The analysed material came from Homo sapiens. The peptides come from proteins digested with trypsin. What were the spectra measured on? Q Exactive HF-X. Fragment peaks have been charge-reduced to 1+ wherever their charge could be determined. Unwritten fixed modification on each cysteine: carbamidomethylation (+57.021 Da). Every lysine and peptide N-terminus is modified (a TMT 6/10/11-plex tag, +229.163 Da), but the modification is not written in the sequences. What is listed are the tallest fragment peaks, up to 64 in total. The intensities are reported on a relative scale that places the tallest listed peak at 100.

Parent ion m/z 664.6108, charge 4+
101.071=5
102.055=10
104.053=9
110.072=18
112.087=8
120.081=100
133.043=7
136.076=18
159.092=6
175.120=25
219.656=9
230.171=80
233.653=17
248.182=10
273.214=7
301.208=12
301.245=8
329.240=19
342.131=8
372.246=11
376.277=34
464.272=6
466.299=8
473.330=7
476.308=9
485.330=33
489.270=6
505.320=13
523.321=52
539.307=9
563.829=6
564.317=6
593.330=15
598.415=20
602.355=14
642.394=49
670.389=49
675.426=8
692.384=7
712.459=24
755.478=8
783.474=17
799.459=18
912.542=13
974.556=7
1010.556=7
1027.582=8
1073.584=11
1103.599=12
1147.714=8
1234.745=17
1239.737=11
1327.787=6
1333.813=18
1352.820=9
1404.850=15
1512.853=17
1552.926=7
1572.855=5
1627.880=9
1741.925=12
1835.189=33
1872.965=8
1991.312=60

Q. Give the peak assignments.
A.
175.120  y1
1027.582  y8
563.829  y9++
1239.737  y10
1352.820  y11
1512.853  y12
1627.880  y13
1741.925  y14
1872.965  y15
329.240  b1
466.299  b2
233.653  b2++
523.321  b3
670.389  b4
783.474  b5
539.307  y4-NH3
1010.556  b7-H2O
301.245  a1
642.394  a4
755.478  a5
101.071  immonium Q
104.053  immonium M
110.072  immonium H
112.087  immonium R-NH3
120.081  immonium F
133.043  immonium C(cam)
159.092  immonium W
230.171  tag ion

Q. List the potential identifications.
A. VHGFLMNDCLLVATWLPQRR - very high, 99%

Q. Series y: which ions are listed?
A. y1, y8, y9, y10, y11, y12, y13, y14 and y15.